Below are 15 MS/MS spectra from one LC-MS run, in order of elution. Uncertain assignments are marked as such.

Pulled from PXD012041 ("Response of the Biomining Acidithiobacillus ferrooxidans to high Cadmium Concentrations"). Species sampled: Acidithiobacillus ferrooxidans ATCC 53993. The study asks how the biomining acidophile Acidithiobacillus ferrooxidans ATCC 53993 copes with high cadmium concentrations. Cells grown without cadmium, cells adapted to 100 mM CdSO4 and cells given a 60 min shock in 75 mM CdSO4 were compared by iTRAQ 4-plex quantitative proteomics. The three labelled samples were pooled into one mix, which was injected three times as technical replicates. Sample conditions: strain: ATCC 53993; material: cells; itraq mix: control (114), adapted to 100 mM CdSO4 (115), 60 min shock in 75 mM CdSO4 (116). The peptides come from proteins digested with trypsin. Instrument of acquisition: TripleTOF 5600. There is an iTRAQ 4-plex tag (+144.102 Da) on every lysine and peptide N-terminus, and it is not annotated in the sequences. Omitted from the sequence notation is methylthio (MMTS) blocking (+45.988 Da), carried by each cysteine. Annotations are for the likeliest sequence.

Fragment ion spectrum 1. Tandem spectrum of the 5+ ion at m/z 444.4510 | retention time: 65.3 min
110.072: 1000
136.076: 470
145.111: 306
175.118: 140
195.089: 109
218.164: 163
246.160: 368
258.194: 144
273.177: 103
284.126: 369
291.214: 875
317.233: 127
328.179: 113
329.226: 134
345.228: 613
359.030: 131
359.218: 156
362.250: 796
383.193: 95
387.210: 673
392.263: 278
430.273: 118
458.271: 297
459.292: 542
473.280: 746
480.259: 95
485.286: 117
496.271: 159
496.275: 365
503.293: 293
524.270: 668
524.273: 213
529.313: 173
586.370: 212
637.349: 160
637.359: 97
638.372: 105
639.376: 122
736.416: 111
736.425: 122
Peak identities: Imm-H 110.072, Imm-Y 136.076, y_1 291.214, y_2-NH3 345.228, a_3 359.218, y_2 362.250, b_3 387.210, a_4 496.275, b_4 524.270, b_5 637.349, b_6 736.425
First choice: GANHIVVTLTTHHAYPAK, probability 90%

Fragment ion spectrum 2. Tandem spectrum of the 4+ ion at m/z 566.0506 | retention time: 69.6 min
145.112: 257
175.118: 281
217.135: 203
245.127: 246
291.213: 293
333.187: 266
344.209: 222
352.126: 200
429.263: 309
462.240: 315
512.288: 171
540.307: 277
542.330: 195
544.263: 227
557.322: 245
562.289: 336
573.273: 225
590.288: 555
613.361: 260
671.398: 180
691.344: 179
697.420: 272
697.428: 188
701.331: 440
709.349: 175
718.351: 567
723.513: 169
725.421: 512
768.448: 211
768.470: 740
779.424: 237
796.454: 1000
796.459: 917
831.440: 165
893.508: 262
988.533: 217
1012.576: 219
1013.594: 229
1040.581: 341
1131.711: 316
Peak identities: y_1 175.118, y_2-NH3 245.127, y_3 333.187, b_2 429.263, y_4 462.240, b_8-NH3^2 512.288, b_3-NH3 540.307, b_3 557.322, y_5-NH3 573.273, y_5 590.288, a_5 697.420, y_6-NH3 701.331, y_6 718.351, b_5 725.421, b_6-NH3 779.424, b_6 796.454, y_7 831.440, b_7 893.508, a_8 1012.576, b_8 1040.581
First choice: QRQPAAPFTTSTLQQEASR, probability 99%

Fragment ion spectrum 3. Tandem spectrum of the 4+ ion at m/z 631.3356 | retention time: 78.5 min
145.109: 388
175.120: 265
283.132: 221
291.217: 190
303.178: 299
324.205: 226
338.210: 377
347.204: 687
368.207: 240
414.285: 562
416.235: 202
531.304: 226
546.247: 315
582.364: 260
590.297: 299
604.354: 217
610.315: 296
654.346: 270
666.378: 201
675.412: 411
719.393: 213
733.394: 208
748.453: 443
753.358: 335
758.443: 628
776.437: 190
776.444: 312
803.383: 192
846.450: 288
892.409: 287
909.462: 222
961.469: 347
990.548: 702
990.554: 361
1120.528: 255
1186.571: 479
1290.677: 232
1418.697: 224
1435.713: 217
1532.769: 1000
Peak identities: intact tag 145.109, y_1 175.120, b_4^2 338.210, y_3 347.204, y_6 590.297, y_12^2 654.346, b_4 675.412, y_7 753.358, b_5-H2O 758.443, b_5 776.444, y_8 909.462, b_7 990.548, y_10-NH3 1120.528, y_12-NH3 1290.677, y_13-NH3 1418.697, y_13 1435.713, y_14 1532.769
First choice: SKGNTVDPQGLIDRYGADTAR, probability 99%

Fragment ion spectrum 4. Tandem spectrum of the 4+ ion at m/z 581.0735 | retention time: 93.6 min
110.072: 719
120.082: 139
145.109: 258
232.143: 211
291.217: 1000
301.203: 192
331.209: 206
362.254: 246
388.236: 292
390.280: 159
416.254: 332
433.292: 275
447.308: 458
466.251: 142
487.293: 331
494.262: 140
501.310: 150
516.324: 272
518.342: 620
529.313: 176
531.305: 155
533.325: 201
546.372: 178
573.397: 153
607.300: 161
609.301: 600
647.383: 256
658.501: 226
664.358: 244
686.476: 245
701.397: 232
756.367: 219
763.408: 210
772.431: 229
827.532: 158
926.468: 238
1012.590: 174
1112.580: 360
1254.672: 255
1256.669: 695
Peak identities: intact tag 145.109, y_1 291.217, y_2 362.254, y_3 433.292, y_4 546.372, b_3 573.397, b_4 686.476, b_7 1012.590
First choice: KVGIPDNVSDSM(ox)DLLAAK, probability 90%

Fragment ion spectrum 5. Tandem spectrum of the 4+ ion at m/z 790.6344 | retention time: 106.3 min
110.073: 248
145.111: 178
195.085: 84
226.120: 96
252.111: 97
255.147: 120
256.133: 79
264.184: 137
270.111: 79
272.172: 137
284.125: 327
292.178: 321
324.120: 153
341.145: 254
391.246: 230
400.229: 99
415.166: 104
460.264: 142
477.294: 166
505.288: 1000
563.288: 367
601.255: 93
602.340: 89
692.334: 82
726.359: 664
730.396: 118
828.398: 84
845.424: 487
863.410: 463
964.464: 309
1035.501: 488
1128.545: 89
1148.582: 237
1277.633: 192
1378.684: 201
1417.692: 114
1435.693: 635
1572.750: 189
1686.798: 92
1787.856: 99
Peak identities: Imm-H 110.073, internal PQ 226.120, internal NH 252.111, y_2-NH3 255.147, a_1 264.184, internal DPG 270.111, y_2 272.172, internal PGE 284.125, b_1 292.178, internal PQD 341.145, b_2 391.246, y_3 400.229, internal PGEM 415.166, a_3 477.294, b_3 505.288, y_4 563.288, b_4 602.340, y_5 726.359, b_5 730.396, b_6-NH3 828.398, b_6 845.424, y_6 863.410, y_7 964.464, y_8 1035.501, b_9 1128.545, y_9 1148.582, y_10 1277.633, y_11 1378.684, y_12-H2O 1417.692, y_12 1435.693, y_13 1572.750, y_14 1686.798, y_15 1787.856
First choice: FVNPQDPGEMLTNHGTEIATHYYQPR, probability 99%

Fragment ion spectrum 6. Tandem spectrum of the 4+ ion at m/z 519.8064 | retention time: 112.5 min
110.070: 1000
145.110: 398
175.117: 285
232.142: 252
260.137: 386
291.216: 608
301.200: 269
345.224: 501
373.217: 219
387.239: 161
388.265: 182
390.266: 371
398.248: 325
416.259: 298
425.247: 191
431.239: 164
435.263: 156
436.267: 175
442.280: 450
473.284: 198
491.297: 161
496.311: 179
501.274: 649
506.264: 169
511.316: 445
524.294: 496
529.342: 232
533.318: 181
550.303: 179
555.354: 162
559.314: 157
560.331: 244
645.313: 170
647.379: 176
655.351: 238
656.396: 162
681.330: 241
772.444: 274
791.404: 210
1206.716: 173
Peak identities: b_1 232.142, y_1 291.216, b_2 345.224, b_3 442.280, b_4 555.354, y_4 647.379, b_5 656.396, b_12^2 772.444, y_8 1206.716
First choice: SIPITDVSSLKNELK, probability 99%

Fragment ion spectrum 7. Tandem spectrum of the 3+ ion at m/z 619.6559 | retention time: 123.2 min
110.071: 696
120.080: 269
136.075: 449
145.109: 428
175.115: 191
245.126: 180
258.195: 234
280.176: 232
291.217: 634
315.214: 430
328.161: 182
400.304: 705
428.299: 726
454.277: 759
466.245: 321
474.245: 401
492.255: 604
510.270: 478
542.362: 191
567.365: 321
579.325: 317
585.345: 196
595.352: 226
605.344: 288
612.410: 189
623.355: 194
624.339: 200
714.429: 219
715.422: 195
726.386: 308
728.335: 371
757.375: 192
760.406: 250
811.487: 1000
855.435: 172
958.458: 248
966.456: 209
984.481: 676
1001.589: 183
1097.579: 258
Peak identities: Imm-H 110.071, Imm-F 120.080, Imm-Y 136.075, intact tag 145.109, y_1 175.115, a_1 280.176, b_3-H2O 492.255, b_3 510.270, y_5 579.325, b_4-H2O 605.344, b_4 623.355, y_6 726.386, b_5 760.406, y_7 855.435, y_8-H2O 966.456, y_8 984.481, y_9 1097.579
First choice: YTTIHIEEFSVFAR, probability 99%
Apparently also in the isolation window: LGIPFIYK/2 at m/z 619.89, with y_1 291.217, b_2 315.214, b_3 428.299, y_2 454.277, y_3 567.365, y_4 714.429, y_5 811.487

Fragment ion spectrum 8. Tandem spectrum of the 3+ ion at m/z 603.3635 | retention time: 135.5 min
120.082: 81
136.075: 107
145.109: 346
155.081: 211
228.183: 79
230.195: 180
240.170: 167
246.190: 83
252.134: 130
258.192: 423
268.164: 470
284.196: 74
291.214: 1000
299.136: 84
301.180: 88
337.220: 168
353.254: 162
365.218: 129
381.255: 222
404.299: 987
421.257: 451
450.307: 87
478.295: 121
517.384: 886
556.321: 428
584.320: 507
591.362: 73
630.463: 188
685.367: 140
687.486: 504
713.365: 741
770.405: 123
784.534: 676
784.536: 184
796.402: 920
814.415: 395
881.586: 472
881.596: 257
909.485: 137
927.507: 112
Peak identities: Imm-Y 136.075, intact tag 145.109, internal PG 155.081, a_1 230.195, internal PPG 252.134, b_1 258.192, internal PGI 268.164, internal GIL 284.196, y_1 291.214, internal LPPG 365.218, y_2 404.299, b_2 421.257, y_3 517.384, a_3 556.321, b_3 584.320, y_4 630.463, a_4 685.367, y_5 687.486, b_4 713.365, y_6 784.536, b_5-H2O 796.402, b_5 814.415, y_7 881.596, b_6-H2O 909.485, b_6 927.507
First choice: IYYETLPPGILIK, probability 99%

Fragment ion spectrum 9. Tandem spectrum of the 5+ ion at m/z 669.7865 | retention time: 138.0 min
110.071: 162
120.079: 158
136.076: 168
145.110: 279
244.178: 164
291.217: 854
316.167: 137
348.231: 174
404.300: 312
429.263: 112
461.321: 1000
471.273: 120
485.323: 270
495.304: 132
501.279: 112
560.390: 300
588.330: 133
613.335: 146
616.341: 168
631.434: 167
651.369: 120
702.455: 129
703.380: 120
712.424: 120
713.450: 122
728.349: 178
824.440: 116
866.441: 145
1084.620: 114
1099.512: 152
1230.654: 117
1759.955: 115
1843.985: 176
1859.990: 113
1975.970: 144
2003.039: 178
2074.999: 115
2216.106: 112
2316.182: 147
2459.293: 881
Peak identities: Imm-H 110.071, intact tag 145.110, b_1 244.178, y_1 291.217, y_2 404.300, y_3 461.321, b_3 485.323, y_4 560.390, y_5 631.434, y_6 702.455, b_6 824.440, b_19 2459.293
First choice: VLQMHANERHEIKEVLAGDIAAAVGLK, probability 90%

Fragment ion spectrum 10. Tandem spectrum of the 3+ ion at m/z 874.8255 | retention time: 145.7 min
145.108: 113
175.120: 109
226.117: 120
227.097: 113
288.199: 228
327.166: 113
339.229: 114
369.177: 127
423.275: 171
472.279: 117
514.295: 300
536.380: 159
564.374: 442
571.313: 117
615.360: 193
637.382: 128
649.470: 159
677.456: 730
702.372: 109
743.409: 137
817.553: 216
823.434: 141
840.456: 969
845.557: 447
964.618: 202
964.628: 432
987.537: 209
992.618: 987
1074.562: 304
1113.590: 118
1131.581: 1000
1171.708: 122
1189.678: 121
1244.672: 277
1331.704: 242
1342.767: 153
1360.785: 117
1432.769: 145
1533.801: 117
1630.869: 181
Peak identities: intact tag 145.108, y_1 175.120, internal PQ 226.117, y_2 288.199, internal PQT 327.166, b_3^2 339.229, b_5^2 423.275, y_4 514.295, a_2 536.380, b_2 564.374, b_9-H2O^2 637.382, a_3 649.470, b_3 677.456, y_6 743.409, a_5 817.553, y_7-NH3 823.434, y_7 840.456, b_5 845.557, a_6 964.628, y_8 987.537, b_6 992.618, y_9 1074.562, y_10-H2O 1113.590, y_10 1131.581, y_11 1244.672, y_12 1331.704, b_10-H2O 1360.785, y_13 1432.769, y_14 1533.801, y_15 1630.869
First choice: FKLPAFPTTSIGSFPQTPEIR, probability 99%

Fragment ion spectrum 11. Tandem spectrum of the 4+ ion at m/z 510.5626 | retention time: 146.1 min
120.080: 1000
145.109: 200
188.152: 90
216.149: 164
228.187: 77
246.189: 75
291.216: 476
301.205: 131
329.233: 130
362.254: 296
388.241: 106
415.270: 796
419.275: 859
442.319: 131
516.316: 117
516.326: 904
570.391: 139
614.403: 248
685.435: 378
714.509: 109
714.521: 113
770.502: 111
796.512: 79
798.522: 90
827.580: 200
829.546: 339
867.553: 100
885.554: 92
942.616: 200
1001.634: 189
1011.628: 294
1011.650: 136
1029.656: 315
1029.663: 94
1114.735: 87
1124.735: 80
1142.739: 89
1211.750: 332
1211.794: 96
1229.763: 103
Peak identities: Imm-F 120.080, intact tag 145.109, a_1 188.152, b_1 216.149, y_1 291.216, b_2 329.233, y_2 362.254, b_5^2 415.270, y_3 419.275, b_3 442.319, y_4 516.326, internal LLKD 614.403, b_4 714.509, b_5 829.546, b_6 942.616, b_7-H2O 1011.650, b_7 1029.656, b_8-H2O 1124.735, b_8 1142.739, b_9-H2O 1211.750, b_9 1229.763
First choice: ALLKDISLSFFPGAK, probability 99%

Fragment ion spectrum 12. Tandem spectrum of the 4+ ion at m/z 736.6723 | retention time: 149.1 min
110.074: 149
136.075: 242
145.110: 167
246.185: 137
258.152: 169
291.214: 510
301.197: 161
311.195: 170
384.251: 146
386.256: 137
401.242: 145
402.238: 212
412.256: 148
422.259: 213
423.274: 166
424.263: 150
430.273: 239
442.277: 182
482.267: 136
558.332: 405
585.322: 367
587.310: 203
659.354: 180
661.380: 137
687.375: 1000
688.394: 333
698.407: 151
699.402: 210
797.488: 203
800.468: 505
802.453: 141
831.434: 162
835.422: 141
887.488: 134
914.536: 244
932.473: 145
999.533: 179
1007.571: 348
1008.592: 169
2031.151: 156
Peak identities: Imm-H 110.074, Imm-Y 136.075, intact tag 145.110, y_1 291.214, y_2 422.259, b_3 430.273, b_4 558.332, y_3 585.322, b_5 687.375, y_4 698.407, y_5 797.488, b_6 800.468, y_14-NH3^2 1007.571, y_14 2031.151
First choice: ATIQELIQEQVQKH(ox)PVVLYMK, probability 65%; or ATIQELIQEQVQKHP(ox)VVLYMK, probability 20%
The peaks do not settle the modification site.

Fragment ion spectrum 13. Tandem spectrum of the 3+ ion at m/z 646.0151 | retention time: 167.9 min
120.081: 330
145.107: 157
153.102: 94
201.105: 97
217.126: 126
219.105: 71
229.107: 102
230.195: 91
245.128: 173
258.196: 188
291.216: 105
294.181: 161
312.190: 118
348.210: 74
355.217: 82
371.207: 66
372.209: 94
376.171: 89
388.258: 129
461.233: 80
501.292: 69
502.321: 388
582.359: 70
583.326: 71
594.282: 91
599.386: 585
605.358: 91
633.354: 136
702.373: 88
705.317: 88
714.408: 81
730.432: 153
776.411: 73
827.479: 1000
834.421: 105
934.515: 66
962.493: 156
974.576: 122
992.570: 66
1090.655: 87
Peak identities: Imm-F 120.081, a_1 230.195, internal PF 245.128, b_1 258.196, internal PLT-H2O 294.181, internal PLT 312.190, internal PFM 376.171, b_3 502.321, y_5-NH3 582.359, y_5 599.386, a_4 605.358, b_4 633.354, b_5-H2O 702.373, y_6 730.432, y_7 827.479, b_7 834.421, b_8 962.493
First choice: IPFMSGGQFPMPLTIR, probability 99%

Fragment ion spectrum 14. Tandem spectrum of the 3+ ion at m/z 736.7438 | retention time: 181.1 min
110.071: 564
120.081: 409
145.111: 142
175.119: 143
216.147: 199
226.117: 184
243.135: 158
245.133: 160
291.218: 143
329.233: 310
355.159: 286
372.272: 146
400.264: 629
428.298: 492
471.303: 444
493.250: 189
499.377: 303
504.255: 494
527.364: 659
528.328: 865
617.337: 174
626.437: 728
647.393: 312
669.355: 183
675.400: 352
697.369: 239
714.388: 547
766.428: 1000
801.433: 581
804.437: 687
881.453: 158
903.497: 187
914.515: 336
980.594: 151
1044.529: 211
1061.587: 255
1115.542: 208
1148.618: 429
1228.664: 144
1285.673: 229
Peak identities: Imm-F 120.081, intact tag 145.111, y_1 175.119, internal PQE 355.159, b_3 428.298, a_4 499.377, b_4 527.364, b_5 626.437, y_6 766.428, y_7 881.453, b_8 980.594, y_8 1044.529, y_9 1115.542
First choice: LLGVVPQELAYDPFFTVR, probability 99%

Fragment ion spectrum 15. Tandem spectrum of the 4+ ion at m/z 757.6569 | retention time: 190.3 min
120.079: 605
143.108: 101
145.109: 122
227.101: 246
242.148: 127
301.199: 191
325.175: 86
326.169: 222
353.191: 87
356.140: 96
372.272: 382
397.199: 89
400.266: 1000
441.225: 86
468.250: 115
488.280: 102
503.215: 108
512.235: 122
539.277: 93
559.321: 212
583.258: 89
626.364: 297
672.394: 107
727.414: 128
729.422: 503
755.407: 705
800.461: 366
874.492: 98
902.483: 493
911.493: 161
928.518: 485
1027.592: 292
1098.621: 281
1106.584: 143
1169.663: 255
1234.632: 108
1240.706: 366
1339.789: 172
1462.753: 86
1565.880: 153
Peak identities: Imm-F 120.079, intact tag 145.109, internal PE 227.101, internal AGL 242.148, b_2 301.199, internal VPE 326.169, a_3 372.272, b_3 400.266, internal PEVAA 468.250, y_4 488.280, internal PEEF 503.215, y_5 559.321, b_5 626.364, y_6 672.394, a_6 727.414, y_7 729.422, b_6 755.407, y_8 800.461, b_7 902.483, y_9-NH3 911.493, y_9 928.518, y_10 1027.592, y_11 1098.621, b_9 1106.584, y_12 1169.663, b_11 1234.632, y_13 1240.706, y_14 1339.789, b_13 1462.753, y_16 1565.880
First choice: VGVPEEFFGAGLDPEVAAAVQAGIAELAR, probability 99%